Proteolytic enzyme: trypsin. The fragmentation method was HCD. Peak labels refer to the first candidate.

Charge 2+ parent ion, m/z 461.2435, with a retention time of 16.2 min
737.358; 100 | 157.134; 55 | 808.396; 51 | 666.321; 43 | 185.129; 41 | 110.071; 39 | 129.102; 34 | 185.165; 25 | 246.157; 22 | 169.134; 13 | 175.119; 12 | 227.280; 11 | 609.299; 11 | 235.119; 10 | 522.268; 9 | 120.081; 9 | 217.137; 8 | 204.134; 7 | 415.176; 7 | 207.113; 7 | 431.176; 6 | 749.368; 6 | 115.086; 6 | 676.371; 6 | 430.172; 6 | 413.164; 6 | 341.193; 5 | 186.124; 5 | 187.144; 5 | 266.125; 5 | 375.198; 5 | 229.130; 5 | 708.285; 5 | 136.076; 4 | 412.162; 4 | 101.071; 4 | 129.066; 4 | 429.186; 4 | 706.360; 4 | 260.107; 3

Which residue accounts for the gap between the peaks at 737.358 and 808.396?
The residue matching the gap of 71.038 is alanine (A), residue mass 71.037.

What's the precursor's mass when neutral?
920.472 Da [(m/z − 1.00728) × 2].

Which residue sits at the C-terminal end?
Arginine (R).

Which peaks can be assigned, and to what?
ion	m/z
y1+ +R	175.119
y2+ +A	246.157
y3+ +E	375.198
y4+ +F	522.268
y5+ +S	609.299
y6+ +G	666.321
y7+ +A	737.358
y8+ +A	808.396
b2+ +LA	185.129
y2-NH3+	229.130
a2+	157.134
internal-AG-CO	101.071
internal-AG	129.066
imm(F)	120.081

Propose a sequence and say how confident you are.
LAAGSFEAR, very high, 99%

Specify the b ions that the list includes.
b2.

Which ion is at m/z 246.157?
You are looking at y2+ at m/z 246.157, which corresponds to the last 2 residues (AR), charge 1+.